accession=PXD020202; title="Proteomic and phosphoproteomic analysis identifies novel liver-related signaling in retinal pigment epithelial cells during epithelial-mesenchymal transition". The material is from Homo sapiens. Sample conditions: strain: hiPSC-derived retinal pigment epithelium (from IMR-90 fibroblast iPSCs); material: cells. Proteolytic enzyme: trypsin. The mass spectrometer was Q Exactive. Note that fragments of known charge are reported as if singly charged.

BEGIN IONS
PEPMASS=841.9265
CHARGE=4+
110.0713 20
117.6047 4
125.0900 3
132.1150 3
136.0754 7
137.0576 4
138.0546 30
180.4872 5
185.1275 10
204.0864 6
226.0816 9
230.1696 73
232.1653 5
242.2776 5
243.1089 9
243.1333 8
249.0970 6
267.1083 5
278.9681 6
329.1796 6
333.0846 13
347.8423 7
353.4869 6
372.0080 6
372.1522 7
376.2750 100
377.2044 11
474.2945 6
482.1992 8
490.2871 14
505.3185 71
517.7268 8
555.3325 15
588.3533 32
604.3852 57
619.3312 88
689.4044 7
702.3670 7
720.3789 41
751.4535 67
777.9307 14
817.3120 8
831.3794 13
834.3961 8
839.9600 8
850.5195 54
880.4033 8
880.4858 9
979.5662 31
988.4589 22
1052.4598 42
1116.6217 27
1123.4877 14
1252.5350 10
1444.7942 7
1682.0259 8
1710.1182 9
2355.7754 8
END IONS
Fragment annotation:
| m/z | ion |
|---|---|
| 110.0713 | imm. H |
| 185.1275 | int(LA) |
| 230.1696 | tag ion |
| 243.1089 | int(NQ) |
| 243.1333 | int(LE) |
| 249.0970 | int(HE-H2O) |
| 267.1083 | int(HE) |
| 329.1796 | int(LSQ) |
| 333.0846 | int(C[Carbamidomethyl]GD) |
| 372.1522 | int(ENQ) |
| 376.2750 | y1 |
| 377.2044 | b1 |
| 482.1992 | int(SQHE) |
| 490.2871 | b2 |
| 505.3185 | y2 |
| 555.3325 | b3-CH4SO |
| 604.3852 | y3 |
| 619.3312 | b3 |
| 702.3670 | b4-H2O |
| 720.3789 | b4 |
| 751.4535 | y4 |
| 850.5195 | y5 |
| 880.4033 | b5 |
| 979.5662 | y6 |
| 988.4589 | b7-CH4SO |
| 1052.4598 | b7 |
| 1116.6217 | y7 |
| 1123.4877 | b8 |
| 1252.5350 | b9 |
| 1444.7942 | y10 |
Leading candidate: [TMT6plex]-M[Oxidation]LETC[Carbamidomethyl]GDAENQLALELSQHEVFVEK[TMT6plex] (confidence 0.99)
PTMs: a TMT 6/10/11-plex tag on the N-terminus, oxidation on M1, carbamidomethylation on C5 and a TMT 6/10/11-plex tag on K25
Molecular formula: C139[13C]8H236N34[15N]2O49S2
Calculated mass: 3363.6732 Da
Matched intensity: 78%
Species: Homo sapiens
Order not shown by the fragments: G6-D7, N10-E15, L16-Q18